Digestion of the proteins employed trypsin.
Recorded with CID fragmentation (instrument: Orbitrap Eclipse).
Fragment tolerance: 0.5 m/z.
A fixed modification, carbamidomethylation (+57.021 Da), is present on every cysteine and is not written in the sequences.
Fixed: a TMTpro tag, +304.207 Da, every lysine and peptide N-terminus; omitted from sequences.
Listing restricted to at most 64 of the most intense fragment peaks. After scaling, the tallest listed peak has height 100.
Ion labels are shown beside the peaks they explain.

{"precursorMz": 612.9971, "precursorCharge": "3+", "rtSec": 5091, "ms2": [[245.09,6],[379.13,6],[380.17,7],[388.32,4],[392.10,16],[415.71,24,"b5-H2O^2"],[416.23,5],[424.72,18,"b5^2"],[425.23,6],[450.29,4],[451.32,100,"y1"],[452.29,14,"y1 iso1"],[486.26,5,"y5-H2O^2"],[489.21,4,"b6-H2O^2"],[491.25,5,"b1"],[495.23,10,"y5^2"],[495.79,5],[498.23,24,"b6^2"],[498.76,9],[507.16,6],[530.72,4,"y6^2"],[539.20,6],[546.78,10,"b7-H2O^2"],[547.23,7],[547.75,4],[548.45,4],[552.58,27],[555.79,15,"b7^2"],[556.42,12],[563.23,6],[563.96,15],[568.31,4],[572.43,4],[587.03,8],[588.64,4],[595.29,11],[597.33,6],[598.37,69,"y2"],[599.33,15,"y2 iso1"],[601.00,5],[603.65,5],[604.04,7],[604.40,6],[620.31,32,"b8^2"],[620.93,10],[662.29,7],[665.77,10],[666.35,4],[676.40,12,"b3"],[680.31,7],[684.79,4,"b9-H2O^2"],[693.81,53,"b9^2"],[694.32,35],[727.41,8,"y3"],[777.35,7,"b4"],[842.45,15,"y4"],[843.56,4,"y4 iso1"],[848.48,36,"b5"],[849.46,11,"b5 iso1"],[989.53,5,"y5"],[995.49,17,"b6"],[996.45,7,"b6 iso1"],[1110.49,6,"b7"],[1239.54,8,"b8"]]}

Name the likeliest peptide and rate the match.
* WGQTAFDEFK (prob. 99%)

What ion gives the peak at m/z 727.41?
The ion at m/z 727.41 is y3, corresponding to the last 3 residues (EFK), charge 1+.

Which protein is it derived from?
Aconitate hydratase (acnA, A0ABY3WH44), residues 162 to 171; number of other genes with the same peptide: 1.

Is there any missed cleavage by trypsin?
No, none.